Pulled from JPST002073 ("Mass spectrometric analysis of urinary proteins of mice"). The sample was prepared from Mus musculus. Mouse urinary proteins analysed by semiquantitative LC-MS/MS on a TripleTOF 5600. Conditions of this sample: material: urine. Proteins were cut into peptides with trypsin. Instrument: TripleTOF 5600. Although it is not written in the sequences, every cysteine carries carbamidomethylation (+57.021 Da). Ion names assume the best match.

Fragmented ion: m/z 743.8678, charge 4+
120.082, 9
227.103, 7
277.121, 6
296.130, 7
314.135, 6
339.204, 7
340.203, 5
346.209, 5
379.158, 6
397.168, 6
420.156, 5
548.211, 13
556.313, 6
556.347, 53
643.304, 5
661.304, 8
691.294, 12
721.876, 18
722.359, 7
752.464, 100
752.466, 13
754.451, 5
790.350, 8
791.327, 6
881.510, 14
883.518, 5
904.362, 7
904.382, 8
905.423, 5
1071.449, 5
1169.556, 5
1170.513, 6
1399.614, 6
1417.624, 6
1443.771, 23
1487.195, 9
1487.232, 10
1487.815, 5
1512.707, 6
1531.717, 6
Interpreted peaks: 346.209 = y3 +QAK, 556.347 = y5 +PI, 752.466 = y7 +PV, 881.510 = y8 +E, 721.876 = y13++, 420.156 = b4, 548.211 = b5 +Q, 661.304 = b6 +L, 790.350 = b7 +E, 904.382 = b8 +N, 1417.624 = b13, 556.313 = y10-H2O++, 1071.449 = b10-NH3, 1170.513 = b11-NH3, 1399.614 = b13-H2O, 1512.707 = b14-H2O, 227.103 = int. PE, 277.121 = int. FE, 314.135 = int. PES, 339.204 = int. PIQ, 691.294 = int. PESTFE, 120.082 = immonium F
Rank 1: STCAQLENPSVETLPESTFEPVPIQAK (90%)
Mods: only the fixed ones
Chemical formula: C129H206N32O46S
Monoisotopic mass: 2971.4485 Da
Cleavages seen: 11 of 26
From protein: Angiotensinogen (Agt, P11859)
Position in protein: 40-66
Order not shown by the fragments: S1-A4, P9-T13, P15-F19, P21-V22, P23-I24, Q25-K27